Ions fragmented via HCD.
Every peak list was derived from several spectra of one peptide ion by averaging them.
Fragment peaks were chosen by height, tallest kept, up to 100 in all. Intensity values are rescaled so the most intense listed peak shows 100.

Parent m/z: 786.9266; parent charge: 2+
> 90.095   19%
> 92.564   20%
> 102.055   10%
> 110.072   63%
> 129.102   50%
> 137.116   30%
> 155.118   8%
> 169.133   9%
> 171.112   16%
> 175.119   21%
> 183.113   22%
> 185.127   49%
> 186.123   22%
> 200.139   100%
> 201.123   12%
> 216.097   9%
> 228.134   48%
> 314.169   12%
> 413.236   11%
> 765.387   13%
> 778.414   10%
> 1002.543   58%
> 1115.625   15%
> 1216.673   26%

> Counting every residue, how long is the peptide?
Length: 13 residues.

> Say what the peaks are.
m/z 102.055: imm. E
m/z 110.072: imm. H
m/z 183.113: internal LS-18
m/z 185.127: y1
m/z 200.139: a2
m/z 201.123: internal LS
m/z 216.097: internal SQ
m/z 228.134: b2
m/z 314.169: y2
m/z 413.236: y3
m/z 778.414: parent-17(2+)
m/z 1002.543: y8
m/z 1115.625: y9
m/z 1216.673: y10

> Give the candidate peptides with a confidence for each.
NLETLSQTHK[Label:13C(6)15N(2)]VER[Label:13C(6)15N(4)] - confident, 99%

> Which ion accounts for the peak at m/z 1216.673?
The annotation at m/z 1216.673 is y10, which stands for the last 10 residues (TLSQTHKVER), charge 1+.

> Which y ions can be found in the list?
y1, y2, y3, y8, y9 and y10.

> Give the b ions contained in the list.
b2.

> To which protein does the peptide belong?
tRNA/tmRNA (uracil-C(5))-methyltransferase (trmA, P23003), residues 332 to 344.